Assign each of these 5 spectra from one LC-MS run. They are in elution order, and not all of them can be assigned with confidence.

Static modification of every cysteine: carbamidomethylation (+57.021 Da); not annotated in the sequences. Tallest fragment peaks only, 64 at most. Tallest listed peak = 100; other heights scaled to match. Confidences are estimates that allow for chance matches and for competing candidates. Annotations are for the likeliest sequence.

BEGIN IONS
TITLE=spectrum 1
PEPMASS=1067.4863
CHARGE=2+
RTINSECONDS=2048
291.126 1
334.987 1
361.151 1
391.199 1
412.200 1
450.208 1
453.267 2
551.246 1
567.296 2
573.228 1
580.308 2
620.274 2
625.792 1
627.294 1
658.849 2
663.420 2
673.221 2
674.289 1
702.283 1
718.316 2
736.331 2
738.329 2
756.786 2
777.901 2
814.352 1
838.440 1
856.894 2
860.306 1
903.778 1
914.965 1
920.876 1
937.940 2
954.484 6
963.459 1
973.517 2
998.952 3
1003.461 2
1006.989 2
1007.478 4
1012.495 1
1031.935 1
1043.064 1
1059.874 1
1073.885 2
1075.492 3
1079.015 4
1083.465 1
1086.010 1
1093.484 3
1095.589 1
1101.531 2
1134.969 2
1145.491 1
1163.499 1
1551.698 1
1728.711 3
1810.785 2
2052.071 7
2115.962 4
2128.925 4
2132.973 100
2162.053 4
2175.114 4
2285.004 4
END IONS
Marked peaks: y(7)+ = 954.484; y(17)++ = 1003.461; b(6)+ = 551.246; b(8)+ = 736.331; b(11)+ = 1093.484; b(8)-H2O+ = 718.316; b(12)-NH3+ = 1163.499
Suggested sequence: AGYGTTGQQ(deam)DISPQYDYLR
Reliability: moderate, 75%
Not ruled out: none

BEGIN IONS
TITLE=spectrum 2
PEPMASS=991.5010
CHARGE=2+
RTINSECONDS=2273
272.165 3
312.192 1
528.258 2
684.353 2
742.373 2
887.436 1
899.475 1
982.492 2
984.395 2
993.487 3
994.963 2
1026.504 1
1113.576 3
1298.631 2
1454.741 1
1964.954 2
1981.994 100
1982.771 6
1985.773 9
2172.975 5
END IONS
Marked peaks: y(6)+ = 742.373; y(11)+ = 1113.576; y(13)+ = 1298.631; y(15)+ = 1454.741; b(3)+ = 312.192; b(5)+ = 528.258; b(7)+ = 684.353; parent-H2O++ = 982.492; parent+ = 1981.994
Suggested sequence: PLTTDGVNASAGGVQINDPR
Reliability: high, 90%
Not ruled out: none
Mods: none
Formula: C82H136N26O31
Precursor mass error: +0.5 ppm
Matched intensity: 77%
Organism: Flavobacterium johnsoniae
Residues the ladder does not order: P1-T3, T4-D5, G6-V7, N8-A9, S10-V14, Q15-R20

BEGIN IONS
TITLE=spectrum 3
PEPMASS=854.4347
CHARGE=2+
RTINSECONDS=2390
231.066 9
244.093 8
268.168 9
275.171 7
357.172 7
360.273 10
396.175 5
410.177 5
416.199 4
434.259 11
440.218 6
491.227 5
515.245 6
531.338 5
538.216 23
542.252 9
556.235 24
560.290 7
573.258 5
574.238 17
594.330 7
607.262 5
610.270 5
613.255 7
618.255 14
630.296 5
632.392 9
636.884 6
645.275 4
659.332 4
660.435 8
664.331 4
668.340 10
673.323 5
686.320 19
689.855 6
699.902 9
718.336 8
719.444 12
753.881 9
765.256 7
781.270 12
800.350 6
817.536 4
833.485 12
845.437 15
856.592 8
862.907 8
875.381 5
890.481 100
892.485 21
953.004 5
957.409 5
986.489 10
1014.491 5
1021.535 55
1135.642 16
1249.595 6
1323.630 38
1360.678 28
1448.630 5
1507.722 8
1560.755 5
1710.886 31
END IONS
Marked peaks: y(6)+ = 632.392; y(7)+ = 719.444; y(8)+ = 833.485; y(9)+ = 890.481; y(10)+ = 1021.535; y(14)++ = 753.881; b(5)+ = 573.258; b(15)+ = 1560.755; y(13)-NH3+ = 1360.678; b(4)-H2O+ = 440.218; b(5)-NH3+ = 556.235; b(7)-NH3+ = 800.350; parent-NH3++ = 845.437; internal-LMGN = 416.199
Suggested sequence: SLEQDLMGNSTTAVIK via the M+1 peak
Reliability: moderate, 65%
Not ruled out: SLEQ(deam)DLMGNSTTAVIK [very low, 25%]
The 1 Da shift has two readings: isotope or deamidation.
Organism: Flavobacterium johnsoniae

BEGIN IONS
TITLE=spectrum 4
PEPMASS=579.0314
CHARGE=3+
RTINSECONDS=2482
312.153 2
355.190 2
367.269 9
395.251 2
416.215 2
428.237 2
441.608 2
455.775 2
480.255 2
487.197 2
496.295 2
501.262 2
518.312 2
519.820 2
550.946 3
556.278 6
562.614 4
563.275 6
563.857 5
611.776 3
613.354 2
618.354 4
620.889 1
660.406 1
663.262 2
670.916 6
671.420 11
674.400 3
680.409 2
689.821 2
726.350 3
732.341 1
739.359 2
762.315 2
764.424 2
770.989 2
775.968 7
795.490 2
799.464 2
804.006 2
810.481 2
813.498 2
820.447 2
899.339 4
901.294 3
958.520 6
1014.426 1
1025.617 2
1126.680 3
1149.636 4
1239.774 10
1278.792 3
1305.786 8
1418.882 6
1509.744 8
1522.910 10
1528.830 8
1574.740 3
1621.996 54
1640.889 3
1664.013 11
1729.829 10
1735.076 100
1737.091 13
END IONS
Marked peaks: y(11)+ = 1126.680; y(11)++ = 563.857; y(12)+ = 1239.774; y(13)++ = 670.916; y(15)+ = 1522.910; y(16)+ = 1621.996; b(10)++ = 519.820; b(13)+ = 1305.786; b(14)+ = 1418.882; parent+ = 1735.076
Suggested sequence: LVT(-h2o)VTITTARPGIIIGK
Reliability: high, 85%
Not ruled out: none
Mods: dehydration on T3
Formula: C80H143N21O21
Precursor mass error: -2.5 ppm
Matched intensity: 52%
Organism: Flavobacterium johnsoniae
Residues the ladder does not order: T3-V4, T7-R10, P11-I13, I15-K17

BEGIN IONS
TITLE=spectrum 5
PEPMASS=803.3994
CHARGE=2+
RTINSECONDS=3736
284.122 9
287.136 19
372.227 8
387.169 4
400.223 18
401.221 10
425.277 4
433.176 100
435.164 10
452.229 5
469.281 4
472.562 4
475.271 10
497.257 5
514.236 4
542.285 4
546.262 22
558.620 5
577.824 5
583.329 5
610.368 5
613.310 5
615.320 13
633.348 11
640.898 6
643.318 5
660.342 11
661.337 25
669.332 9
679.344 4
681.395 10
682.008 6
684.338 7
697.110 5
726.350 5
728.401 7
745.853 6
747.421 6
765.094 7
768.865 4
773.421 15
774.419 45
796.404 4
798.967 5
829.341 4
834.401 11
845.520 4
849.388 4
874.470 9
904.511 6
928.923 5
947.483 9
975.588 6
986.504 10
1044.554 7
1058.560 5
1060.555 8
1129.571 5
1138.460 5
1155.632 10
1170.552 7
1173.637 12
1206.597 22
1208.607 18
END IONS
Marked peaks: y(4)+ = 433.176; y(5)+ = 546.262; y(10)+ = 1206.597; b(3)+ = 287.136; b(4)+ = 400.223; b(6)+ = 610.368; b(7)+ = 773.421; b(8)+ = 874.470; b(9)+ = 1060.555; b(10)+ = 1173.637; b(10)-H2O+ = 1155.632; a(4)+ = 372.227; internal-TWL = 401.221; internal-PLYTW = 661.337; internal-PLYTWL = 774.419
Suggested sequence: SAQIPLYTWLPDAM
Reliability: very high, 99%
Not ruled out: none
Mods: none
Formula: C75H112N16O21S
Precursor mass error: -4.1 ppm
Matched intensity: 50%
Residues the ladder does not order: S1-Q3, P5-L6, P11-M14

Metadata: Sample source (organism): Flavobacterium johnsoniae. Outer membrane fractions of Flavobacterium johnsoniae wild type and lolA1 or lolB1 deletion strains grown in rich CYE medium were compared by label-free proteomics. The aim was to see which outer membrane proteins and lipoproteins, especially gliding and Type IX secretion components, depend on LolA1 and LolB1. Protease for the digest: trypsin. Instrument: timsTOF Pro.